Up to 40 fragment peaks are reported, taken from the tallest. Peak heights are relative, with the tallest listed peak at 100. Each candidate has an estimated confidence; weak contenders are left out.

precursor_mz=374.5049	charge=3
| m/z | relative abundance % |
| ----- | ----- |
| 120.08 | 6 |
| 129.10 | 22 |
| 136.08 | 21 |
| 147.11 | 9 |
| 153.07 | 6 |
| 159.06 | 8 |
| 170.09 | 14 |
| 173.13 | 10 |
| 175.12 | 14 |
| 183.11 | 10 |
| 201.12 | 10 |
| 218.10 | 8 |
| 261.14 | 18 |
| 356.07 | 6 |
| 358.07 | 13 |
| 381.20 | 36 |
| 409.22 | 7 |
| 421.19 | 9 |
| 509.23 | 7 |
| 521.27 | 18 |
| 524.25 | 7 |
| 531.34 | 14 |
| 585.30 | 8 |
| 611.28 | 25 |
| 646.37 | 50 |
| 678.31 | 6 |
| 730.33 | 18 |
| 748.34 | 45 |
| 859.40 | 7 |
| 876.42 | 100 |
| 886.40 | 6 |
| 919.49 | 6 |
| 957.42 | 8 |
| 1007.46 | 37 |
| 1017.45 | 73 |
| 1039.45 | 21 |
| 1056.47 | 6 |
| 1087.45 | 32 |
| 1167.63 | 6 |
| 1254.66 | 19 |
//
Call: NMDDDRLSR (prob. 0.99)
Mods: none
Chemical formula: C42H72N16O18S
Calculated mass: 1120.4931 Da
Intensity explained: 36%
Cleavages seen: 6 of 8
From protein: Eukaryotic translation initiation factor 3 subunit A (EIF3A, Q14152)
Protein positions: 1142-1150
Taxon: Homo sapiens
Measured neutral mass: 1120.493 Da
Order not fixed by the main ion series: R6-S8
Peak annotations:
175.12,y1
218.10,a2
381.20,y6^2
531.34,y4
646.37,y5
859.40,y7-NH3
876.42,y7
1007.46,y8

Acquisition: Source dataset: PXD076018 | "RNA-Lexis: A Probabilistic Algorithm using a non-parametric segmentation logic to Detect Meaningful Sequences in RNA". The material is from Homo sapiens. Cleaved with trypsin. The spectra were recorded on Orbitrap Exploris 480. Fragments with a clear isotope pattern were recalculated as singly charged ions.